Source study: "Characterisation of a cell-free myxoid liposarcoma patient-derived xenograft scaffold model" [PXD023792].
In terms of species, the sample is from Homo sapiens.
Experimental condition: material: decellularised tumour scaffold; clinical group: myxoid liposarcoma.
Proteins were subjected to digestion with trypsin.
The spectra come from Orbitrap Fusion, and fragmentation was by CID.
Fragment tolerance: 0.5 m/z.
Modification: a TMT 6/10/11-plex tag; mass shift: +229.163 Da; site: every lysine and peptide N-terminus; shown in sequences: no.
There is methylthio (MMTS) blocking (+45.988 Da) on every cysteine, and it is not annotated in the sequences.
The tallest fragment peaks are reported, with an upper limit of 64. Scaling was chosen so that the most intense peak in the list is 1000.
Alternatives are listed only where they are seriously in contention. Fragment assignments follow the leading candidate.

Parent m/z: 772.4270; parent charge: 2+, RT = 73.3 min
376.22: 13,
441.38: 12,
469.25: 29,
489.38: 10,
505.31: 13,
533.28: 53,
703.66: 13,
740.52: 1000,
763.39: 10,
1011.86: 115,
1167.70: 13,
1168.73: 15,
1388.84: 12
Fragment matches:
ion	m/z
y6	1011.86
b3	533.28
b8	1168.73
y1	376.22
a3	505.31
y2	489.38
Sequence: M[Oxidation]GVPYCIIK
Confidence: 90%
Formula: C64[13C]8H120N12[15N]2O16S3; Calculated mass: 1542.8378 Da; Matched intensity: 17%; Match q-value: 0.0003; Taxon: Homo sapiens; Neutral mass: 1542.839 Da